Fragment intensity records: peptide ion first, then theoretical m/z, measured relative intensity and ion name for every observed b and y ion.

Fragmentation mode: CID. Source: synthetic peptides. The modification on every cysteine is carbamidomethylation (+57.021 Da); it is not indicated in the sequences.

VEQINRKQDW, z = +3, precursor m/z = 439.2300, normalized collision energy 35
MZ=205.097|INT=2(y1) MZ=229.118|INT=11(b2) MZ=320.124|INT=1(y2)
MZ=357.177|INT=2(b3) MZ=366.693|INT=1(y5++) MZ=448.183|INT=1(y3)
MZ=470.261|INT=1(b4) MZ=480.257|INT=12(y7++) MZ=498.783|INT=1(b8++)
MZ=544.286|INT=100(y8++) MZ=556.296|INT=6(b9++) MZ=576.278|INT=1(y4)
MZ=584.304|INT=1(b5) MZ=608.807|INT=45(y9++) MZ=732.379|INT=1(y5)
MZ=740.405|INT=1(b6) MZ=846.422|INT=1(y6) MZ=868.500|INT=1(b7)
MZ=959.506|INT=1(y7)

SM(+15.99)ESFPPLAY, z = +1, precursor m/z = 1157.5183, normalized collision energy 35
MZ=364.117|INT=1(b3) MZ=366.202|INT=1(y3) MZ=451.149|INT=1(b4)
MZ=463.255|INT=2(y4) MZ=560.308|INT=100(y5) MZ=598.218|INT=1(b5)
MZ=695.271|INT=1(b6) MZ=707.376|INT=6(y6) MZ=792.323|INT=1(b7)
MZ=794.408|INT=1(y7) MZ=905.407|INT=21(b8) MZ=923.451|INT=1(y8)
MZ=976.444|INT=49(b9) MZ=1070.486|INT=1(y9)

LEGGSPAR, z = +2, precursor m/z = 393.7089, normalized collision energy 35
MZ=175.119|INT=1(y1) MZ=243.134|INT=48(b2) MZ=244.135|INT=5(y5++)
MZ=246.156|INT=1(y2) MZ=300.155|INT=3(b3) MZ=337.167|INT=1(y7++)
MZ=343.209|INT=6(y3) MZ=357.177|INT=1(b4) MZ=430.241|INT=3(y4)
MZ=444.209|INT=2(b5) MZ=487.262|INT=3(y5) MZ=541.262|INT=1(b6)
MZ=544.284|INT=100(y6) MZ=612.299|INT=1(b7) MZ=673.326|INT=4(y7)

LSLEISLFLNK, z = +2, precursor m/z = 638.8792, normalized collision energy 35
MZ=201.123|INT=8(b2) MZ=261.156|INT=18(y2) MZ=314.207|INT=1(b3)
MZ=361.216|INT=3(y6++) MZ=374.240|INT=21(y3) MZ=443.250|INT=33(b4)
MZ=482.279|INT=2(y8++) MZ=521.308|INT=71(y4) MZ=538.821|INT=77(y9++)
MZ=556.334|INT=32(b5) MZ=582.337|INT=16(y10++) MZ=634.392|INT=10(y5)
MZ=643.366|INT=2(b6) MZ=721.424|INT=100(y6) MZ=756.450|INT=40(b7)
MZ=834.508|INT=63(y7) MZ=903.519|INT=19(b8) MZ=963.551|INT=42(y8)
MZ=1016.603|INT=18(b9) MZ=1076.635|INT=29(y9) MZ=1130.646|INT=13(b10)
MZ=1163.667|INT=7(y10)

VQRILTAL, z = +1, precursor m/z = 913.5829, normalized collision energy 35
MZ=304.187|INT=1(y3) MZ=384.235|INT=44(b3) MZ=417.271|INT=1(y4)
MZ=497.319|INT=16(b4) MZ=530.355|INT=1(y5) MZ=610.404|INT=20(b5)
MZ=686.456|INT=33(y6) MZ=711.451|INT=22(b6) MZ=782.488|INT=100(b7)
MZ=814.515|INT=5(y7)

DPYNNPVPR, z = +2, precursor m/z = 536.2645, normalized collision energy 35
MZ=175.119|INT=6(y1) MZ=213.087|INT=5(b2) MZ=234.650|INT=1(y4++)
MZ=272.172|INT=68(y2) MZ=291.672|INT=1(y5++) MZ=348.693|INT=1(y6++)
MZ=371.240|INT=6(y3) MZ=376.150|INT=19(b3) MZ=430.225|INT=27(y7++)
MZ=468.293|INT=100(y4) MZ=478.751|INT=32(y8++) MZ=490.193|INT=22(b4)
MZ=582.336|INT=53(y5) MZ=604.236|INT=40(b5) MZ=696.379|INT=45(y6)
MZ=701.289|INT=2(b6) MZ=800.357|INT=32(b7) MZ=859.442|INT=15(y7)
MZ=897.410|INT=2(b8) MZ=956.495|INT=1(y8)

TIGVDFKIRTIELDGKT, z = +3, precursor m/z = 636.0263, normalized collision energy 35
MZ=215.139|INT=4(b2) MZ=248.160|INT=1(y2) MZ=267.150|INT=1(y5++)
MZ=272.160|INT=2(b3) MZ=305.182|INT=5(y3) MZ=371.229|INT=3(b4)
MZ=381.213|INT=1(b7++) MZ=388.213|INT=1(y7++) MZ=420.209|INT=3(y4)
MZ=486.256|INT=3(b5) MZ=515.806|INT=4(b9++) MZ=516.788|INT=1(y9++)
MZ=533.293|INT=3(y5) MZ=566.330|INT=2(b10++) MZ=573.330|INT=4(y10++)
MZ=662.336|INT=2(y6) MZ=687.393|INT=3(b12++) MZ=710.912|INT=8(y12++)
MZ=761.419|INT=2(b7) MZ=768.425|INT=18(y13++) MZ=775.420|INT=3(y7)
MZ=801.448|INT=34(b14++) MZ=817.959|INT=3(y14++) MZ=829.959|INT=24(b15++)
MZ=846.470|INT=100(y15++) MZ=874.503|INT=2(b8) MZ=876.467|INT=1(y8)
MZ=894.007|INT=34(b16++) MZ=903.012|INT=3(y16++) MZ=1030.604|INT=1(b9)
MZ=1032.568|INT=1(y9) MZ=1131.652|INT=1(b10) MZ=1145.652|INT=1(y10)
MZ=1273.747|INT=1(y11) MZ=1601.890|INT=1(b14)